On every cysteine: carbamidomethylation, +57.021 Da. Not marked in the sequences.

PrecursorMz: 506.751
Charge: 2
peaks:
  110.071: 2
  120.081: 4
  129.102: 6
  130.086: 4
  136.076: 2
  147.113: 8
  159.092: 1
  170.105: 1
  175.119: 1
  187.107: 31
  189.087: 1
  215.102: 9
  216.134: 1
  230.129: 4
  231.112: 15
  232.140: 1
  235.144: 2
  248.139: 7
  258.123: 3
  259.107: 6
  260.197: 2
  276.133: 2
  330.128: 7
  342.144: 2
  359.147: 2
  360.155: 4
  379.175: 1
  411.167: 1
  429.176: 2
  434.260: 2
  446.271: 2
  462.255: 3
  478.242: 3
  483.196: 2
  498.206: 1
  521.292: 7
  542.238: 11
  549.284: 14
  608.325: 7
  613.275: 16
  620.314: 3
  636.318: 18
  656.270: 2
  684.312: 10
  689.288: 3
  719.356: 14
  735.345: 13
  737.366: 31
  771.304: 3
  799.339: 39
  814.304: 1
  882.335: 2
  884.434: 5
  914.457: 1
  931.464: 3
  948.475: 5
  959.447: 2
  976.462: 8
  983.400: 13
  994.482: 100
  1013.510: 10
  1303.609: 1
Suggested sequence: QFTS[+27.9949]SSSIK - 30% or QFTSSS[+27.9949]SIK - 20% or QFTSSSS[+27.9949]IK - 20% or QFTSS[+27.9949]SSIK - 20%
The peaks do not settle the modification site.
Measured neutral mass: 1011.487 Da
Interpreted peaks (first sequence): 120.08 [immonium F]; 129.10 [y1-18]; 130.09 [y1-17]; 147.11 [y1]; 248.14 [a2]; 258.12 [b2-18]; 259.11 [b2-17]; 260.20 [y2]; 276.13 [b2]; 360.16 [b3-17]; 434.26 [y4]; 521.29 [y5]; 636.32 [y6]; 719.36 [y7-18]; 737.37 [y7]; 884.43 [y8]

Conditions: This one is from Mus musculus. Sample conditions: material: CD4+ effector T cells; extract: Strep-Tactin affinity purification of PD-1 complexes. Proteolytic enzyme: trypsin. The peptides were measured on Orbitrap Fusion Lumos. Multiply charged fragments may be listed at their singly charged m/z, since the data were charge-deconvoluted.